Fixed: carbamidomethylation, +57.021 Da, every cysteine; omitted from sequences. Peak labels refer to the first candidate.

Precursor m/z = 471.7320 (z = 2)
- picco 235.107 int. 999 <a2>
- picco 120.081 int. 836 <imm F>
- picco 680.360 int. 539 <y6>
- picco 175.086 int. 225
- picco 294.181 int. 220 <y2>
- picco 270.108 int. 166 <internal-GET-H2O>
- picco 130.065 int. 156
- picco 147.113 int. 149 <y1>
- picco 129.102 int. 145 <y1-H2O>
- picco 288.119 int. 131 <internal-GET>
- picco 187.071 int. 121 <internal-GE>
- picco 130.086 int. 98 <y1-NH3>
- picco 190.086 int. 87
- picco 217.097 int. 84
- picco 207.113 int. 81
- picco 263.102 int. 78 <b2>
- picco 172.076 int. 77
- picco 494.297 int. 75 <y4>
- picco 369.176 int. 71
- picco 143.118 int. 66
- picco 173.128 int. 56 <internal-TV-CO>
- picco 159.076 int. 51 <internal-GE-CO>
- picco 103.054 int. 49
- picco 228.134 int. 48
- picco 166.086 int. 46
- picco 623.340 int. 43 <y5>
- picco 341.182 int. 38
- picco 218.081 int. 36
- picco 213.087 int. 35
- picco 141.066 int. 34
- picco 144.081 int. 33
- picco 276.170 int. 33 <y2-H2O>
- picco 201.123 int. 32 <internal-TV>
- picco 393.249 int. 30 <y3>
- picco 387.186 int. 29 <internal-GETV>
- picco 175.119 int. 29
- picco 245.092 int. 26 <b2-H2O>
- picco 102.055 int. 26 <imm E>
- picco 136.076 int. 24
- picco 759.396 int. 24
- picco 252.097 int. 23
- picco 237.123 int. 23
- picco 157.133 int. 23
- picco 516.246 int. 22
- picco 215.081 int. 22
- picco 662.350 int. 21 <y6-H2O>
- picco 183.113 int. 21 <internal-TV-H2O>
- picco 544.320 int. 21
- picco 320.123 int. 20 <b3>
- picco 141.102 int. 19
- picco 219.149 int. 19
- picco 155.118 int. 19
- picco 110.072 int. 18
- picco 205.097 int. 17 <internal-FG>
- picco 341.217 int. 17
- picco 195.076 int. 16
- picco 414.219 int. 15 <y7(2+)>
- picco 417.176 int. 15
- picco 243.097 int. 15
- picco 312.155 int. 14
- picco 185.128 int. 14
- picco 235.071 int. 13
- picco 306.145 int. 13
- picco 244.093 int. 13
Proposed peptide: DFGETVFK (0.99)
Molecular formula: C44H63N9O14
Mass error: -0.0 ppm
Share of listed intensity explained: 72%
Protein: BMA-NPP-12 (bma-npp-12, A0A0H5S8B8)

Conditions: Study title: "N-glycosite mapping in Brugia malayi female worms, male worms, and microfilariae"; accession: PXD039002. The origin of the sample is Brugia malayi. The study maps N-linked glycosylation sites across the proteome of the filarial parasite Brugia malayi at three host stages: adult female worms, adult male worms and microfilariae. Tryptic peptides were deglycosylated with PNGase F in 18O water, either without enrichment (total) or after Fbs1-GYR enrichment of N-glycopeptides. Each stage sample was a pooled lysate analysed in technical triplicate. Recorded for this sample: material: microfilariae; time: microfilariae; treatment: PNGase F deglycosylation in 18O water; extract: total tryptic peptides (no enrichment). Digestion was done with trypsin. These are HCD spectra acquired on Q Exactive.